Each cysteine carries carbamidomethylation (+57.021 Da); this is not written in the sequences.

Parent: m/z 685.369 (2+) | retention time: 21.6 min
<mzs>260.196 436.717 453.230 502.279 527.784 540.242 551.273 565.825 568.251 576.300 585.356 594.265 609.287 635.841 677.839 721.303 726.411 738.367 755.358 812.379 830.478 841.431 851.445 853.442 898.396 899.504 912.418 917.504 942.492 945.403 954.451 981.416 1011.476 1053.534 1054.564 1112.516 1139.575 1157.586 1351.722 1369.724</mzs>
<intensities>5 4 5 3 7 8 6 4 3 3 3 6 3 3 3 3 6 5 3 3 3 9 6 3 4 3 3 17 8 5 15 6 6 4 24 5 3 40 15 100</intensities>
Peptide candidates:
  AMIHSSQAGAVIGK: 90%
Elemental formula: C58H100N18O18S; Bonds covered: 6 of 13; Neutral mass: 1368.723 Da; Residues whose order the peaks leave open: A1-I3, S6-Q7, A8-A10, I12-K14
Fragment assignments: b4 = 453.230; y11^2 = 527.784; b6-H2O = 609.287; y8-NH3 = 726.411; b7 = 755.358; y9 = 830.478; y10-H2O = 899.504; y10 = 917.504; b10 = 954.451; b11 = 1053.534; y11 = 1054.564; prec = 1369.724

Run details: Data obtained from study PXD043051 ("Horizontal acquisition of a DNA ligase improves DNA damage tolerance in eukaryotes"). The sample material stems from Adineta vaga. Experimental condition: material: whole animal soluble protein extract. Digestion of the proteins employed trypsin. Analysis was carried out on timsTOF Pro.